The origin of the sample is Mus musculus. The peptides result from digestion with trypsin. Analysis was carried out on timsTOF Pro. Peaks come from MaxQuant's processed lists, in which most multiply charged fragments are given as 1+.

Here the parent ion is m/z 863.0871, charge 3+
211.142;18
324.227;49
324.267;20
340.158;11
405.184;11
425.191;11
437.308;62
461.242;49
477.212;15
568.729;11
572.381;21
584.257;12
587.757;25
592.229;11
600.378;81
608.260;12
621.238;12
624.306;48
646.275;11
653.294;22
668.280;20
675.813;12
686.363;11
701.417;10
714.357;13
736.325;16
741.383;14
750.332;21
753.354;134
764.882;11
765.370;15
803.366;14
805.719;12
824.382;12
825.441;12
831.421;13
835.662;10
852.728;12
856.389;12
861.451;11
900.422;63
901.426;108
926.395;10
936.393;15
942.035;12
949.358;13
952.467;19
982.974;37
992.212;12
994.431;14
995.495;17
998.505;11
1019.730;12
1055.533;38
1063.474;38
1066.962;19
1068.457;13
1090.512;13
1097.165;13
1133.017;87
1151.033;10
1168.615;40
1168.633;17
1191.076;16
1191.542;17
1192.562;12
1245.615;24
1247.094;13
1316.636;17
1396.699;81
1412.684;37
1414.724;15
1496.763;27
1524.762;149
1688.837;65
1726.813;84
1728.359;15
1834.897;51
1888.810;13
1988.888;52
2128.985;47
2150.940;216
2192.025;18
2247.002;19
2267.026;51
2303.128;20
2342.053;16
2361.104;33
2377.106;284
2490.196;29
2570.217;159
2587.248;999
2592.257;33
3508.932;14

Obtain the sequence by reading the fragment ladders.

The precursor, m/z 863.0871 with charge state 3+, has neutral mass 2586.239 Da.

Here is the y series, read from the C-terminus and starting from water plus a proton (19.018):
y ion 461.242: +442.224 = a gap that this step does not resolve
y ion 624.306: +163.064 = Y
y ion 753.354: +129.048 = E
y ion 900.422: +147.068 = F
y ion 1063.474: +163.052 = Y
y ion 1191.542: +128.068 = Q
y ion 2150.940: +959.398 = a gap that this step does not resolve
y ion 2377.106: +226.166 = a gap consistent with L/I + L/I
y ion 2490.196: +113.090 = L/I
Going from the last y ion to the whole peptide (MH+): 97.05 = P

b ions, from the N-terminus, starting at a proton (1.007):
b2 211.142: +210.135 = perhaps L/I + P (order unknown)
b3 324.227: +113.085 = L/I
b4 437.308: +113.081 = L/I
b5 600.378: +163.070 = Y
b6 701.417: +101.039 = T
b7 861.451: +160.034 = C(+57.02)
b8 998.505: +137.054 = H
b9 1055.533: +57.028 = G
b10 1168.615: +113.082 = L/I
b ion 1396.699: +228.084 = perhaps M + P, or N + N (order unknown)
b ion 1524.762: +128.063 = Q
b ion 1834.897: +310.135 = perhaps F + Y (order unknown)

From these steps alone: PLLLYTC[Carbamidomethyl]HGL(228.084 Da)QYFEY(442.224 Da). L stands for leucine or isoleucine, which have the same mass.

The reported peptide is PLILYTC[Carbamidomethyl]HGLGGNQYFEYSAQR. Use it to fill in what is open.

228.084 = GGN (calculated 228.086)
442.224 = SAQR (calculated 442.229)
The peptide's calculated mass is 2586.233 Da.

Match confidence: near certain
Peak identities:
461.24,y4
624.31,y5
753.35,y6
900.42,y7
1063.47,y8
1191.54,y9
653.29,y10^2
1726.81,y15
994.43,y17^2
2150.94,y18
2377.11,y20
2490.20,y21
1245.62,y21^2
211.14,b2
324.23,b3
437.31,b4
600.38,b5
701.42,b6
861.45,b7
998.51,b8
1055.53,b9
1168.62,b10
1396.70,b13
1524.76,b14
1834.90,b16
736.33,y6-17
587.76,y9-17^2
1066.96,y18-18^2
2247.00,y19-17
2267.03,b20-18
572.38,a5
1496.76,a14
2587.25,precursor